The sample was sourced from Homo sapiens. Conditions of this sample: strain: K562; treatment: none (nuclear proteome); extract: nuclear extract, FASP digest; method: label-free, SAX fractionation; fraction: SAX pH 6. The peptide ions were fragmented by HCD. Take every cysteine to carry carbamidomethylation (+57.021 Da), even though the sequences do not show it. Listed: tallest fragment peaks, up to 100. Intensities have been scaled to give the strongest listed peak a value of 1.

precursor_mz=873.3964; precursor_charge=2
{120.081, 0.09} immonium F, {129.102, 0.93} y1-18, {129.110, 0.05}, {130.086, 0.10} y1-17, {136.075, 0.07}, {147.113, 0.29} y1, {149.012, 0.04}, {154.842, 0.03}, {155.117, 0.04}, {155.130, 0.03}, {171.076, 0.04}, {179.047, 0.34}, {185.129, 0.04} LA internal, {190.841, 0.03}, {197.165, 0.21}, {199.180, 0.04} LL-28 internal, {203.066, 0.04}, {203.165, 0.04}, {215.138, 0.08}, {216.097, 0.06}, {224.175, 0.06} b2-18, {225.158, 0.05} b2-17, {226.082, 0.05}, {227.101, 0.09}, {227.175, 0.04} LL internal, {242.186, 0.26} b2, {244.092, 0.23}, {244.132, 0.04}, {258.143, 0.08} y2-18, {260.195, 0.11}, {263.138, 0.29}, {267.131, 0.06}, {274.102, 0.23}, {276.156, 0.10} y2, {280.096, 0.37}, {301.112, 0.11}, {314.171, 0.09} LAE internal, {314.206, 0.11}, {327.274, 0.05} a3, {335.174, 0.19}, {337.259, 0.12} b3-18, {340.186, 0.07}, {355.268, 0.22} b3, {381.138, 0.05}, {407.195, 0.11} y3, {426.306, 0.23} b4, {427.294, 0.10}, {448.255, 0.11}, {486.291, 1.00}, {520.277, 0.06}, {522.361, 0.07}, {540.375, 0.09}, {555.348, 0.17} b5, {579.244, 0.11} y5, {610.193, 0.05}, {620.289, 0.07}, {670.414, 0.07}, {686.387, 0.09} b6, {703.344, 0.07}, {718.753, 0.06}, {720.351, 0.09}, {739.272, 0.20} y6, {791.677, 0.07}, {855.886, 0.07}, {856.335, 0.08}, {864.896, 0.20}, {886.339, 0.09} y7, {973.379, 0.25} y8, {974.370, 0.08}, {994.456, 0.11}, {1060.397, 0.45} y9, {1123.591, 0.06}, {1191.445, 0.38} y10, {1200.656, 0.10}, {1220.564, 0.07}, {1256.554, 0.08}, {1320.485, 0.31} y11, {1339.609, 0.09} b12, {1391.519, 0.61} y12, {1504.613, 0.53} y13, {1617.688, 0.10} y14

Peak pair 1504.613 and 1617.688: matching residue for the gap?
Here the gap is 113.075, a match for leucine or isoleucine (L/I) with its residue mass of 113.084.

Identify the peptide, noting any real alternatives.
KLLAEMSSFCGDMEK [confident, 99%]

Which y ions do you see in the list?
y1, y2, y3, y5, y6, y7, y8, y9, y10, y11, y12, y13 and y14.